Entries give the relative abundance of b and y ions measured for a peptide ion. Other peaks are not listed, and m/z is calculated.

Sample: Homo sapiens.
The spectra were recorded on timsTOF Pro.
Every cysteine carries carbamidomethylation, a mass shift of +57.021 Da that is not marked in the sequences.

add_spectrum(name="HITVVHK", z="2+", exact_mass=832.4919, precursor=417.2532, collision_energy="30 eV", ms2=[
    (583.3562,999,"y5"),
    (696.4403,660,"y6"),
    (251.1503,170,"b2"),
    (550.3348,102,"b5"),
    (482.3085,92,"y4")
])

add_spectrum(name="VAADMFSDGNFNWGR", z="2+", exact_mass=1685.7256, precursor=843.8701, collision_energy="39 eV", ms2=[
    (850.3954,999,"y7"),
    (232.1404,869,"y2"),
    (635.2858,799,"b6"),
    (1052.4545,553,"y9"),
    (488.2173,548,"b5"),
    (679.3311,548,"y5"),
    (418.2197,483,"y3"),
    (837.3447,428,"b8"),
    (793.3740,386,"y6"),
    (1199.5228,376,"y10"),
    (532.2626,367,"y4"),
    (357.1768,321,"b4"),
    (1445.5903,274,"y12"),
    (965.4224,246,"y8"),
    (1155.4775,242,"b11"),
    (1330.5634,223,"y11"),
    (722.3178,205,"b7"),
    (894.3662,190,"b9")
])

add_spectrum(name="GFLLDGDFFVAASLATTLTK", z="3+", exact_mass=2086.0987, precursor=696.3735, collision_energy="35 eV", ms2=[
    (865.4091,999,"b8"),
    (634.3770,854,"y6"),
    (563.3399,751,"y5"),
    (1012.4775,666,"b9"),
    (976.5673,615,"y10"),
    (1075.6357,529,"y11"),
    (747.4611,521,"y7"),
    (718.3406,418,"b7"),
    (834.4931,376,"y8"),
    (905.5302,350,"y9")
])

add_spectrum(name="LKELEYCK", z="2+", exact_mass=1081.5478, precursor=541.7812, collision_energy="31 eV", ms2=[
    (307.1435,999,"y2"),
    (712.3334,819,"y5"),
    (841.3760,774,"y6"),
    (470.2068,674,"y3"),
    (599.2494,509,"y4"),
    (484.3130,420,"b4"),
    (371.2289,400,"b3"),
    (613.3555,335,"b5"),
    (969.4710,300,"y7")
])

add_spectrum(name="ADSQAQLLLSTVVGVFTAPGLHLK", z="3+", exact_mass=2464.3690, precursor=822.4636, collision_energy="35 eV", ms2=[
    (619.8664,999,"y12(2+)"),
    (664.4141,999,"y6"),
    (827.4258,758,"b8"),
    (473.1991,655,"b5"),
    (876.5245,572,"y17(2+)"),
    (940.5098,572,"b9"),
    (1139.6571,551,"y11"),
    (983.5673,523,"y9"),
    (1525.8737,503,"y15"),
    (836.4988,482,"y8"),
    (997.0959,420,"y19(2+)"),
    (1140.1598,400,"y22(2+)"),
    (1032.6144,338,"y20(2+)"),
    (601.2576,324,"b6"),
    (714.3417,310,"b7"),
    (1027.5419,289,"b10"),
    (1082.6357,282,"y10"),
    (735.4512,241,"y7")
])

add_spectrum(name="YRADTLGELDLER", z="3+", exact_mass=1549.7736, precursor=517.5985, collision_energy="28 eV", ms2=[
    (532.2725,999,"y4"),
    (506.2358,915,"b4"),
    (906.4316,803,"b8"),
    (607.2834,678,"b5"),
    (831.4207,629,"y7"),
    (624.3170,615,"b11(2+)"),
    (645.3566,559,"y5"),
    (304.1616,545,"y2"),
    (417.2456,496,"y3"),
    (777.3890,496,"b7"),
    (774.3992,440,"y6"),
    (720.3675,377,"b6"),
    (391.2088,286,"b3")
])

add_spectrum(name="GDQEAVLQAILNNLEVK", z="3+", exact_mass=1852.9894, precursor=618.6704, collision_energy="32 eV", ms2=[
    (716.3937,999,"y6"),
    (488.3079,969,"y4"),
    (602.3508,939,"y5"),
    (501.1940,841,"b5"),
    (1013.5990,781,"y9"),
    (600.2624,761,"b6"),
    (1254.7416,633,"y11"),
    (829.4778,465,"y7"),
    (375.2238,425,"y3"),
    (713.3464,406,"b7"),
    (942.5618,336,"y8"),
    (841.4050,317,"b8")
])

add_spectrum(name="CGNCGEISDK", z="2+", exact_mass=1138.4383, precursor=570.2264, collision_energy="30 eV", ms2=[
    (791.2811,999,"b7"),
    (349.1718,824,"y3"),
    (462.2558,783,"y4"),
    (808.3505,566,"y7"),
    (979.4149,433,"y9"),
    (922.3935,309,"y8"),
    (648.3199,144,"y6")
])

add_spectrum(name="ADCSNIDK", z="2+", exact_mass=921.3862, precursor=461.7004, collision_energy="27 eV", ms2=[
    (736.3294,999,"y6"),
    (576.2988,759,"y5"),
    (489.2667,534,"y4"),
    (262.1397,472,"y2"),
    (375.2238,472,"y3"),
    (661.2610,410,"b6"),
    (851.3564,294,"y7")
])

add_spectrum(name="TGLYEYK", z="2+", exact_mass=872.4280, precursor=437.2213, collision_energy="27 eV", ms2=[
    (772.3876,999,"y6"),
    (310.1761,936,"y2"),
    (602.2820,904,"y4"),
    (439.2187,704,"y3"),
    (435.2238,579,"b4"),
    (715.3661,568,"y5")
])

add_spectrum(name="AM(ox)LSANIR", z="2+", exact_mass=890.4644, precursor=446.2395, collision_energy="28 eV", ms2=[
    (673.3992,999,"y6"),
    (560.3151,672,"y5"),
    (473.2831,291,"y4"),
    (820.4346,281,"y7"),
    (402.2459,170,"y3"),
    (288.2030,148,"y2")
])

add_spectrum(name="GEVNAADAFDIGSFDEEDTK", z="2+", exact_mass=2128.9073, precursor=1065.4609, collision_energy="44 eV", ms2=[
    (970.4000,999,"y8"),
    (736.2996,782,"y6"),
    (542.2569,695,"b6"),
    (657.2839,669,"b7"),
    (1027.4215,608,"y9"),
    (471.2198,573,"b5")
])